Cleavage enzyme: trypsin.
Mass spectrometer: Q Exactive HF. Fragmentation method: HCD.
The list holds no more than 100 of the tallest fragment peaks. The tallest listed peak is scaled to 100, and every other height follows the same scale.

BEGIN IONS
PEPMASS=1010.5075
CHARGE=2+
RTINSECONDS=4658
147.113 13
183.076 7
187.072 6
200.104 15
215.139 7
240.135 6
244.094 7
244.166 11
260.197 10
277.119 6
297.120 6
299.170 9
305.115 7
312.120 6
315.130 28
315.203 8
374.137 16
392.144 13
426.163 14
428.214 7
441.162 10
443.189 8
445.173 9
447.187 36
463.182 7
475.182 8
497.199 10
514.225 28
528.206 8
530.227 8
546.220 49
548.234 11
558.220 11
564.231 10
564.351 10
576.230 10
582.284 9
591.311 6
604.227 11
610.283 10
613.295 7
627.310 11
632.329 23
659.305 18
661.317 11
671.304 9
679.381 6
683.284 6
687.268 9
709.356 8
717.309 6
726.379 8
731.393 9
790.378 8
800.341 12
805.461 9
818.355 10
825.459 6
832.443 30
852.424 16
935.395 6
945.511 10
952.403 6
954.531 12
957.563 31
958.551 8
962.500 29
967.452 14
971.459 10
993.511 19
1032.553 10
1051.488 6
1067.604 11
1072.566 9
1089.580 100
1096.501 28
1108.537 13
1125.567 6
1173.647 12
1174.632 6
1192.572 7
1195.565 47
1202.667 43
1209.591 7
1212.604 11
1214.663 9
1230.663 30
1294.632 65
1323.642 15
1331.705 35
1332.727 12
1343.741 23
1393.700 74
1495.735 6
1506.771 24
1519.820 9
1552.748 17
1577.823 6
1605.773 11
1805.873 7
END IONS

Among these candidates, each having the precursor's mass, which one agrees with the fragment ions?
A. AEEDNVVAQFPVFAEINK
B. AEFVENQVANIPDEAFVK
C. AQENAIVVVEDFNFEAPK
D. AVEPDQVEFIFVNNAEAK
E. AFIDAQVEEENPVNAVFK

C = AQENAIVVVEDFNFEAPK.

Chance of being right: 99%
Fragment ions:
* 147.113 = y1
* 183.076 = b2-17
* 200.104 = b2
* 244.166 = y2
* 297.120 = int. ENA-18
* 299.170 = int. NAI
* 312.120 = b3-17
* 315.130 = int. ENA
* 315.203 = y3
* 374.137 = int. EDF-18
* 392.144 = int. EDF
* 426.163 = b4-17
* 428.214 = int. ENAI
* 443.189 = b4
* 497.199 = b5-17
* 514.225 = b5
* 591.311 = y5
* 610.283 = b6-17
* 627.310 = b6
* 709.356 = b7-17
* 726.379 = b7
* 852.424 = y7
* 967.452 = y8
* 1096.501 = y9
* 1195.565 = y10
* 1294.632 = y11
* 1393.700 = y12
* 1577.823 = y14